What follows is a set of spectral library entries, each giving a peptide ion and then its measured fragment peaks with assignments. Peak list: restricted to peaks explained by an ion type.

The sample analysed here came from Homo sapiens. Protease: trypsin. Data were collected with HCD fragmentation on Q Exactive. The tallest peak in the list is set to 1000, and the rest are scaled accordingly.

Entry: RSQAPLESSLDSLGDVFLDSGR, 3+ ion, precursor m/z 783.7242
mz 120.081 abund 452 <Imm-F>
mz 173.128 abund 154 <int SL-CO>
mz 175.118 abund 89 <y1>
mz 201.124 abund 157 <int SL>
mz 319.170 abund 534 <y3>
mz 327.193 abund 112 <b6^2>
mz 340.183 abund 99 <int PLE>
mz 372.192 abund 123 <b3>
mz 391.712 abund 353 <b7^2>
mz 434.200 abund 170 <y4>
mz 443.234 abund 600 <b4>
mz 547.283 abund 318 <y5>
mz 653.370 abund 351 <b6>
mz 694.354 abund 690 <y6>
mz 793.414 abund 471 <y7>
mz 869.435 abund 134 <b8>
mz 908.439 abund 162 <y8>
mz 938.456 abund 152 <b9-H2O>
mz 956.469 abund 180 <b9>
mz 965.465 abund 1000 <y9>
Confidence: 99%

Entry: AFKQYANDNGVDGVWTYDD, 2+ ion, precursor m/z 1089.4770
mz 101.071 abund 111 <Imm-Q>
mz 120.081 abund 232 <Imm-F>
mz 136.075 abund 797 <Imm-Y>
mz 159.091 abund 1000 <Imm-W>
mz 191.117 abund 97 <a2>
mz 219.112 abund 88 <b2>
mz 249.070 abund 443 <y2>
mz 272.123 abund 123 <int GVD>
mz 301.114 abund 89 <int AND>
mz 347.207 abund 51 <b3>
mz 380.144 abund 230 <int TYD>
mz 394.122 abund 56 <y3-H2O>
mz 412.133 abund 352 <y3>
mz 415.158 abund 102 <int ANDN>
mz 457.253 abund 104 <b4-H2O>
mz 475.265 abund 269 <b4>
mz 491.260 abund 91 <int KQYA>
mz 513.180 abund 105 <y4>
mz 566.218 abund 169 <int WTYD>
mz 621.298 abund 54 <b5-NH3>
mz 638.326 abund 147 <b5>
mz 681.245 abund 118 <y5-H2O>
mz 699.251 abund 202 <y5>
mz 709.361 abund 129 <b6>
mz 1323.572 abund 110 <b12>
mz 1479.690 abund 188 <b14>
Confidence: 99%